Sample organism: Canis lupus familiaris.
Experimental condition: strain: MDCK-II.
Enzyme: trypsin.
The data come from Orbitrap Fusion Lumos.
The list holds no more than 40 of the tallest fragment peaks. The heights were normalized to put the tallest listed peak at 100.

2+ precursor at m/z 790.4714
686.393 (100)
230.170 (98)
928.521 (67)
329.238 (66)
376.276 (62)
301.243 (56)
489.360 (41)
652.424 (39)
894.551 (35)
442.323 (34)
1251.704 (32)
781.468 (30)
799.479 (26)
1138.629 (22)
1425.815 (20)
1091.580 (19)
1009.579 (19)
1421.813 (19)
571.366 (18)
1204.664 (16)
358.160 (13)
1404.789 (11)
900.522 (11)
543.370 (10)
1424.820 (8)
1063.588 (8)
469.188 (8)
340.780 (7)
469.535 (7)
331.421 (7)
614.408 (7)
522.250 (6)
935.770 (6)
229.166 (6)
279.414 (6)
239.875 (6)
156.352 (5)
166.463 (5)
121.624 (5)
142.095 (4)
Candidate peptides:
#1 (tmt)-VIEDIEYLK(tmt): high
Mods: a TMT 6/10/11-plex tag on the N-terminus and a TMT 6/10/11-plex tag on K9 | Monoisotopic mass: 1578.9275 Da | Precursor error: +0.5 ppm | Backbone bonds with an ion: 8 of 8 | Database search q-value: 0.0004 | Stretches of unproven order: none
Fragment assignments:
686.393 (100) [b4]
230.170 (98) [whole tag]
928.521 (67) [b6]
329.238 (66) [b1]
376.276 (62) [y1]
301.243 (56) [a1]
489.360 (41) [y2]
652.424 (39) [y3]
894.551 (35) [y5]
442.323 (34) [b2]
1251.704 (32) [y8]
781.468 (30) [y4]
799.479 (26) [b5]
1138.629 (22) [y7]
1425.815 (20) [unassigned]
1091.580 (19) [b7]
1009.579 (19) [y6]
1421.813 (19) [unassigned]
571.366 (18) [b3]
1204.664 (16) [b8]
358.160 (13) [int IED]
1404.789 (11) [unassigned]
900.522 (11) [a6]
543.370 (10) [a3]
1424.820 (8) [unassigned]
1063.588 (8) [a7]
469.188 (8) [unassigned]
340.780 (7) [unassigned]
469.535 (7) [unassigned]
331.421 (7) [unassigned]
614.408 (7) [unassigned]
522.250 (6) [unassigned]
935.770 (6) [unassigned]
229.166 (6) [unassigned]
279.414 (6) [unassigned]
239.875 (6) [unassigned]
156.352 (5) [unassigned]
166.463 (5) [unassigned]
121.624 (5) [unassigned]
142.095 (4) [unassigned]